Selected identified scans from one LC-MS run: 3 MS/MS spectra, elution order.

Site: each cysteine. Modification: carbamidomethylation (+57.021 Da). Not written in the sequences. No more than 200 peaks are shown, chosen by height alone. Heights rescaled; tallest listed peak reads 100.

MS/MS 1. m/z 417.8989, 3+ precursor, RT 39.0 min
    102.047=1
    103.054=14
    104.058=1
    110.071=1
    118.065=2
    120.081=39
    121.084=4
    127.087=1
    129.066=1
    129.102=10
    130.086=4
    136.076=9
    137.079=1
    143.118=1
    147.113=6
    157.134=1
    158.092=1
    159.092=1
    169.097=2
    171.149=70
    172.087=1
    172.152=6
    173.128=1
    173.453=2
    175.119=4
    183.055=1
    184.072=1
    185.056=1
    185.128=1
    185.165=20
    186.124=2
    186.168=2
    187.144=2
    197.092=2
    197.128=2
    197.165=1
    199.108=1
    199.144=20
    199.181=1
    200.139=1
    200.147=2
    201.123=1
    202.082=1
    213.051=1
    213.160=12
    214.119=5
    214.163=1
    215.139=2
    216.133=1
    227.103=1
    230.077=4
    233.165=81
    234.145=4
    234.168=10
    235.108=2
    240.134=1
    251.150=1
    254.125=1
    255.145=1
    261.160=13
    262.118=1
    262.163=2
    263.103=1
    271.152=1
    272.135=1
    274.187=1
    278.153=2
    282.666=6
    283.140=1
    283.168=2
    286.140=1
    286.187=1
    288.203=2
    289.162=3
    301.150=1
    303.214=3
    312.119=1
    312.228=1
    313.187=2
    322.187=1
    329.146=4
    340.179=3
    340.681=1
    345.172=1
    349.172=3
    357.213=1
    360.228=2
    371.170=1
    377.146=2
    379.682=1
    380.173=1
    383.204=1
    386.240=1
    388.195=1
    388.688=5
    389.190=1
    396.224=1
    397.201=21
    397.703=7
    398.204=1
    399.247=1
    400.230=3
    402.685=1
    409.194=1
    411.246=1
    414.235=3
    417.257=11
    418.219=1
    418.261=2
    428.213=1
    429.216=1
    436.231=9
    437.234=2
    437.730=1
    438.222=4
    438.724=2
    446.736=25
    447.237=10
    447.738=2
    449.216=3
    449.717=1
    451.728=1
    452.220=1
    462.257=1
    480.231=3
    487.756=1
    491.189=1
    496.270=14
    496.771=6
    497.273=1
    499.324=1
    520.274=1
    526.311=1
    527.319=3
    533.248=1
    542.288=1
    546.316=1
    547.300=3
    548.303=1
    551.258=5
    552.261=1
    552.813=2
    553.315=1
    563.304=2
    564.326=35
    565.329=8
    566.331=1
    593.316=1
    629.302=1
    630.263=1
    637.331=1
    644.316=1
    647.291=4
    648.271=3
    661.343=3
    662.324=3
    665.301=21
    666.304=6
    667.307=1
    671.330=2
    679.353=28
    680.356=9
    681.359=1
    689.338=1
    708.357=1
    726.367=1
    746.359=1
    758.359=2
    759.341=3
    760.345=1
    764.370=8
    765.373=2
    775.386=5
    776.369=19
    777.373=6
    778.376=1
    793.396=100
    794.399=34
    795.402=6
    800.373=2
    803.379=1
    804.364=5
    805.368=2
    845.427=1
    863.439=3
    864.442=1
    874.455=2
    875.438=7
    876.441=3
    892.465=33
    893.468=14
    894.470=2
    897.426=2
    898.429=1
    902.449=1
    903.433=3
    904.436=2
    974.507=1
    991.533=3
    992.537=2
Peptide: FIVVNDFNRK - almost certain
PTMs: none | Matched intensity: 77% | Cleavages seen: 8 of 9 | Observed mass: 1250.675 Da
Labelled peaks: 120.081 is Imm-F | 121.084 is Imm-F+i | 129.102 is y1-H2O | 130.086 is y1-NH3 | 147.113 is y1 | 171.149 is internal VV-CO | 172.152 is internal VV-CO+i | 185.165 is internal IV-CO | 186.124 is internal VN-CO | 186.168 is internal IV-CO+i | 199.144 is internal VV | 200.147 is internal VV+i | 202.082 is internal ND-CO | 213.160 is internal IV | 214.119 is internal VN | 214.163 is internal IV+i | 230.077 is internal ND | 233.165 is a2 | 234.168 is a2+i | 235.108 is internal DF-CO | 261.160 is b2 | 262.118 is internal FN | 262.163 is b2+i | 263.103 is internal DF | 271.152 is internal NR | 282.666 is y4²⁺ | 283.168 is y4²⁺+i | 286.187 is y2-NH3 | 303.214 is y2 | 312.228 is internal IVV | 313.187 is internal VVN | 329.146 is internal VND | 340.179 is y5²⁺ | 340.681 is y5²⁺+i | 360.228 is b3 | 377.146 is internal NDF | 388.195 is y6-H2O²⁺ | 388.688 is y6-NH3²⁺ | 389.190 is y6-NH3²⁺+i | 397.201 is y6²⁺ | 397.703 is y6²⁺+i | 398.204 is y6²⁺+2i | 399.247 is y3-H2O | 400.230 is y3-NH3 | 418.219 is internal FNR | 428.213 is internal VVND | 429.216 is internal VVND+i | 437.730 is y7-H2O²⁺ | 438.222 is y7-NH3²⁺ | 438.724 is y7-NH3²⁺+i | 446.736 is y7²⁺ | 447.237 is y7²⁺+i | 447.738 is y7²⁺+2i | 487.756 is y8-NH3²⁺ | 491.189 is internal NDFN | 496.270 is y8²⁺ | 496.771 is y8²⁺+i | 497.273 is y8²⁺+2i | 533.248 is internal DFNR | 546.316 is y4-H2O | 547.300 is y4-NH3 | 548.303 is y4-NH3+i | 552.813 is y9²⁺ | 553.315 is y9²⁺+i | 564.326 is y4 | 565.329 is y4+i | 566.331 is y4+2i | 661.343 is y5-H2O | 662.324 is y5-NH3 | 679.353 is y5 | 680.356 is y5+i | 681.359 is y5+2i | 775.386 is y6-H2O | 776.369 is y6-NH3 | 777.373 is y6-NH3+i | 778.376 is y6-NH3+2i | 793.396 is y6 | 794.399 is y6+i | 795.402 is y6+2i | 874.455 is y7-H2O | 875.438 is y7-NH3 | 876.441 is y7-NH3+i | 892.465 is y7 | 893.468 is y7+i | 894.470 is y7+2i | 974.507 is y8-NH3 | 991.533 is y8 | 992.537 is y8+i

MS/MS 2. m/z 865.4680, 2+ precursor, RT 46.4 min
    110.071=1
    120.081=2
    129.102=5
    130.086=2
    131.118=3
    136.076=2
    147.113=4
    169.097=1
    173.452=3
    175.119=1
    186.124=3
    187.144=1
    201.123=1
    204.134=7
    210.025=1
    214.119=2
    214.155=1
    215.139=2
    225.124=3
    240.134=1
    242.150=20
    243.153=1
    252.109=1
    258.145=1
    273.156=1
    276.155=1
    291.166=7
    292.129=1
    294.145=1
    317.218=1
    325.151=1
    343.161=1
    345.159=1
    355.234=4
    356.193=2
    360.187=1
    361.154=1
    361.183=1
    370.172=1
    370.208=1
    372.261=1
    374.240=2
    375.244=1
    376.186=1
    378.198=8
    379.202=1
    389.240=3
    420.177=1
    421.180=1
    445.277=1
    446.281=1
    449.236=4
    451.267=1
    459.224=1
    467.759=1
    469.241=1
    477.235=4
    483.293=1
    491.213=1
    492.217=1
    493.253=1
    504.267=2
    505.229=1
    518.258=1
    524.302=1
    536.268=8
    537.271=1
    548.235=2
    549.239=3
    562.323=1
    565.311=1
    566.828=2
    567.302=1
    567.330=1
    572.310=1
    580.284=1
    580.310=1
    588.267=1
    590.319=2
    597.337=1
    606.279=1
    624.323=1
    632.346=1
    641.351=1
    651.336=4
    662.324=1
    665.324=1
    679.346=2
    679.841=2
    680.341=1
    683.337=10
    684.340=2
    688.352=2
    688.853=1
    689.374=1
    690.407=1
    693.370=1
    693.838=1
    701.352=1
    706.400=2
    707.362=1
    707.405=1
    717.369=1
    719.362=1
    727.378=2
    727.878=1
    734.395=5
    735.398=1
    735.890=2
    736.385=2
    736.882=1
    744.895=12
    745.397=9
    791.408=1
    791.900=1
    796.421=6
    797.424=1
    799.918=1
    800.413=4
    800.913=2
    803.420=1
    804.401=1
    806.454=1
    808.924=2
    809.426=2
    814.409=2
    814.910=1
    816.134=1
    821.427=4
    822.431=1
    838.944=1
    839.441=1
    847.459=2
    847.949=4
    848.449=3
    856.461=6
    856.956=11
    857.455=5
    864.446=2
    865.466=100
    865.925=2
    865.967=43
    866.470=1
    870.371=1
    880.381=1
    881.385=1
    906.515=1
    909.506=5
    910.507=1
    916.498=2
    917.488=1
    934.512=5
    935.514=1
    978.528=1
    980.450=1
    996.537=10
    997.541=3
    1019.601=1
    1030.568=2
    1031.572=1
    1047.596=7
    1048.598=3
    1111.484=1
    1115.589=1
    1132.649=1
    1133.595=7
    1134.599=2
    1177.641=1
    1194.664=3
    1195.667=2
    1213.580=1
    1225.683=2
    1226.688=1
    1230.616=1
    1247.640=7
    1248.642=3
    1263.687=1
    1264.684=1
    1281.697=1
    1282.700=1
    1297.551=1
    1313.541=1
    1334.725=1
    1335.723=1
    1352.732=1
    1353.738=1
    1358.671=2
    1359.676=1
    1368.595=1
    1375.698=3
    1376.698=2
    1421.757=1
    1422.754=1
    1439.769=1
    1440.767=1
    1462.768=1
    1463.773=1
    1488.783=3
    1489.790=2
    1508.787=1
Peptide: LQLQNHSLIFSASSGK - almost certain
PTMs: none | Matched intensity: 80% | Cleavages seen: 15 of 15 | Observed mass: 1728.921 Da
Labelled peaks: 110.071 is Imm-H | 120.081 is Imm-F | 129.102 is y1-H2O | 130.086 is y1-NH3 | 147.113 is y1 | 186.124 is y2-H2O | 201.123 is internal SL | 204.134 is y2 | 214.155 is a2 | 225.124 is b2-NH3 | 242.150 is b2 | 243.153 is b2+i | 252.109 is internal NH | 273.156 is y3-H2O | 291.166 is y3 | 355.234 is b3 | 356.193 is internal LQN | 360.187 is y4-H2O | 370.208 is internal QLQ | 378.198 is y4 | 379.202 is y4+i | 449.236 is y5 | 451.267 is internal HSLI | 467.759 is b8²⁺ | 483.293 is b4 | 493.253 is internal LQNH | 518.258 is y6-H2O | 524.302 is b9²⁺ | 536.268 is y6 | 537.271 is y6+i | 567.302 is y11²⁺ | 580.310 is b5-NH3 | 597.337 is b5 | 624.323 is y12²⁺ | 632.346 is b11-H2O²⁺ | 641.351 is b11²⁺ | 665.324 is y7-H2O | 679.346 is y13-H2O²⁺ | 679.841 is y13-NH3²⁺ | 680.341 is y13-NH3²⁺+i | 683.337 is y7 | 684.340 is y7+i | 688.352 is y13²⁺ | 688.853 is y13²⁺+i | 706.400 is a6 | 707.405 is a6+i | 717.369 is b6-NH3 | 734.395 is b6 | 735.398 is b6+i | 735.890 is y14-H2O²⁺ | 736.385 is y14-NH3²⁺ | 736.882 is y14-NH3²⁺+i | 744.895 is y14²⁺ | 745.397 is y14²⁺+i | 796.421 is y8 | 797.424 is y8+i | 799.918 is y15-H2O²⁺ | 800.413 is y15-NH3²⁺ | 800.913 is y15-NH3²⁺+i | 803.420 is b7-H2O | 804.401 is b7-NH3 | 808.924 is y15²⁺ | 809.426 is y15²⁺+i | 821.427 is b7 | 822.431 is b7+i | 856.461 is precursor-H2O²⁺ | 856.956 is precursor-NH3²⁺ | 857.455 is precursor-NH3²⁺+i | 865.466 is precursor²⁺ | 865.967 is precursor²⁺+i | 866.470 is precursor²⁺+2i | 906.515 is a8 | 909.506 is y9 | 910.507 is y9+i | 916.498 is b8-H2O | 917.488 is b8-NH3 | 934.512 is b8 | 935.514 is b8+i | 978.528 is y10-H2O | 996.537 is y10 | 997.541 is y10+i | 1019.601 is a9 | 1030.568 is b9-NH3 | 1031.572 is b9-NH3+i | 1047.596 is b9 | 1048.598 is b9+i | 1115.589 is y11-H2O | 1133.595 is y11 | 1134.599 is y11+i | 1177.641 is b10-NH3 | 1194.664 is b10 | 1195.667 is b10+i | 1230.616 is y12-NH3 | 1247.640 is y12 | 1248.642 is y12+i | 1263.687 is b11-H2O | 1264.684 is b11-H2O+i | 1281.697 is b11 | 1282.700 is b11+i | 1334.725 is b12-H2O | 1335.723 is b12-H2O+i | 1352.732 is b12 | 1353.738 is b12+i | 1358.671 is y13-NH3 | 1359.676 is y13-NH3+i | 1375.698 is y13 | 1376.698 is y13+i | 1421.757 is b13-H2O | 1422.754 is b13-H2O+i | 1439.769 is b13 | 1440.767 is b13+i | 1488.783 is y14 | 1489.790 is y14+i | 1508.787 is b14-H2O

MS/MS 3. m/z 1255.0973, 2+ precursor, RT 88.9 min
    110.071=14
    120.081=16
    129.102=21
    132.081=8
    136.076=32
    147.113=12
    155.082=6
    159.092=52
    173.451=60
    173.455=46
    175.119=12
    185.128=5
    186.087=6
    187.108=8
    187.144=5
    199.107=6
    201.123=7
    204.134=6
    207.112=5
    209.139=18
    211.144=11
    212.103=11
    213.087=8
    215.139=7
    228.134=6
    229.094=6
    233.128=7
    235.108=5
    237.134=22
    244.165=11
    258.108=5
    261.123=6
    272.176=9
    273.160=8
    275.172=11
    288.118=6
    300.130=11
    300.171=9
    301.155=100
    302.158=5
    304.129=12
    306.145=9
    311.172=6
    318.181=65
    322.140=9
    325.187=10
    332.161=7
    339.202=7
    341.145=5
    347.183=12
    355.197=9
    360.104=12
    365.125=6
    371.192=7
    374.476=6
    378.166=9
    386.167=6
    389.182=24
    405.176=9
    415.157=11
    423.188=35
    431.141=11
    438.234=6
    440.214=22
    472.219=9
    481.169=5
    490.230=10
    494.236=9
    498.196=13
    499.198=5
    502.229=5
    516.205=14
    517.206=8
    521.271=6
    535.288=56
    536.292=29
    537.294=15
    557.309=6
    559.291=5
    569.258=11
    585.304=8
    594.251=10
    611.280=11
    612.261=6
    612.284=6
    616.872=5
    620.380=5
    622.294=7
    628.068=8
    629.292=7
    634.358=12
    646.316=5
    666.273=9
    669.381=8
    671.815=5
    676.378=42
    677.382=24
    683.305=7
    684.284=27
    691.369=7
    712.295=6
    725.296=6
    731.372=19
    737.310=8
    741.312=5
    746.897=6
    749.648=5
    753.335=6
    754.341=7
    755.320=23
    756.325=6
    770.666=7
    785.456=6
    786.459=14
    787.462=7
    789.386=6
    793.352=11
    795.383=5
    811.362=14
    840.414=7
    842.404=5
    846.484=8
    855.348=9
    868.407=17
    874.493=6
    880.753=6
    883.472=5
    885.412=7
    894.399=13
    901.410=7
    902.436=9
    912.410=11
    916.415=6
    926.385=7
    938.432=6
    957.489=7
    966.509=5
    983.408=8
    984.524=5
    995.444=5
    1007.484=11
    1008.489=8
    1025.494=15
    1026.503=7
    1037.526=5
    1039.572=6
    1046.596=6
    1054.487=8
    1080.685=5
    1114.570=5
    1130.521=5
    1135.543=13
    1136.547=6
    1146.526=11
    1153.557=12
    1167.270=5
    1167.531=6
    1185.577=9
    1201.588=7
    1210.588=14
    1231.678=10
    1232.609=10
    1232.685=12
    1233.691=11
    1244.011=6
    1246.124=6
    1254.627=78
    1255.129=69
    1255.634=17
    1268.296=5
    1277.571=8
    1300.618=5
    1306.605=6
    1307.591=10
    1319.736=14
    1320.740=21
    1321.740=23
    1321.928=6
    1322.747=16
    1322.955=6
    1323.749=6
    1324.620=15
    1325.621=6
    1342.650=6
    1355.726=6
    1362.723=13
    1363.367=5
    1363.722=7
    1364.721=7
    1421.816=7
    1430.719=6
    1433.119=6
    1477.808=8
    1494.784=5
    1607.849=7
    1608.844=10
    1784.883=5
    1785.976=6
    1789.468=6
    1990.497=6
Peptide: ASYTPYQTLQGNPNLDEDAIWI - highly likely
PTMs: none | Matched intensity: 24% | Cleavages seen: 9 of 21 | Observed mass: 2508.180 Da
Labelled peaks: 136.076 is Imm-Y | 159.092 is Imm-W | 300.130 is internal QGN | 300.171 is y2-H2O | 304.129 is b3-H2O | 318.181 is y2 | 322.140 is b3 | 325.187 is internal PNL | 360.104 is internal DED | 389.182 is internal PYQ | 405.176 is b4-H2O | 423.188 is b4 | 431.141 is internal DEDA | 440.214 is internal PNLD | 490.230 is internal TPYQ | 502.229 is b5-H2O | 569.258 is internal PNLDE | 683.305 is b6 | 684.284 is internal PNLDED | 731.372 is internal PYQTLQ | 793.352 is b7-H2O | 811.362 is b7 | 894.399 is b8-H2O | 912.410 is b8 | 1007.484 is b9-H2O | 1008.489 is b9-H2O+i | 1025.494 is b9 | 1026.503 is b9+i | 1135.543 is b10-H2O | 1136.547 is b10-H2O+i | 1153.557 is b10 | 1185.577 is y10 | 1306.605 is b12-H2O | 1307.591 is b12-NH3 | 1324.620 is b12 | 1325.621 is b12+i

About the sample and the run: Species in the dataset: Sulfurospirillum multivorans and Sulfurospirillum cavolei NBRC 109482. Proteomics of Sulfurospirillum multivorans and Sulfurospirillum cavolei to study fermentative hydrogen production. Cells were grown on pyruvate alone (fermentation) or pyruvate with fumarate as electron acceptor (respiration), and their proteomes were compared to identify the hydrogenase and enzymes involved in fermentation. Experimental condition: material: cells; extract: crude extract, short SDS gel cleanup. The protein sample was treated with trypsin for digestion. Instrument used: Orbitrap Fusion. Fragmentation used: HCD.